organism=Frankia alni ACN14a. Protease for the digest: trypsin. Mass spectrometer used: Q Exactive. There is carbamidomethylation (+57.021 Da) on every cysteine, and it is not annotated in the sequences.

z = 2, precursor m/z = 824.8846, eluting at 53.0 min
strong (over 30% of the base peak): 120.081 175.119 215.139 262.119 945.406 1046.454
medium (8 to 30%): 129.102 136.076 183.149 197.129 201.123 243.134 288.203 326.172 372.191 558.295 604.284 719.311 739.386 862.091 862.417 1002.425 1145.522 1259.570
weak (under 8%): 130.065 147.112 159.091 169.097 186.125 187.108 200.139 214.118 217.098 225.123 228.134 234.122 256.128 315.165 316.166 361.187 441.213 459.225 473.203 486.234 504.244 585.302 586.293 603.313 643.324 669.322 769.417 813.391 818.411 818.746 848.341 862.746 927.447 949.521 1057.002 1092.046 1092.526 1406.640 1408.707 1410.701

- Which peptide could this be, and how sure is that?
  ELFNVTPEDQWDR (firm)

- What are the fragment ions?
  * 120.081 = immonium F
* 159.091 = immonium W
* 175.119 = y1
* 186.125 = internal NV-28
* 201.123 = internal VT
* 214.118 = internal NV
* 215.139 = a2
* 225.123 = b2-18
* 234.122 = internal FN-28
* 243.134 = b2
* 262.119 = internal FN
* 315.165 = internal NVT
* 361.187 = internal FNV
* 372.191 = b3-18
* 473.203 = y7^2
* 486.234 = b4-18
* 504.244 = b4
* 585.302 = b5-18
* 586.293 = b5-17
* 603.313 = b5
* 604.284 = y4
* 719.311 = y5
* 945.406 = y7
* 1046.454 = y8
* 1145.522 = y9
* 1259.570 = y10
* 1406.640 = y11

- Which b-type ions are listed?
  b2, b4 and b5.

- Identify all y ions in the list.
  y1, y4, y5, y7, y8, y9, y10 and y11.

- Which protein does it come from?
  Luciferase-family oxidoreductase (FRAAL4266, Q0RHW5), residues 120 to 132.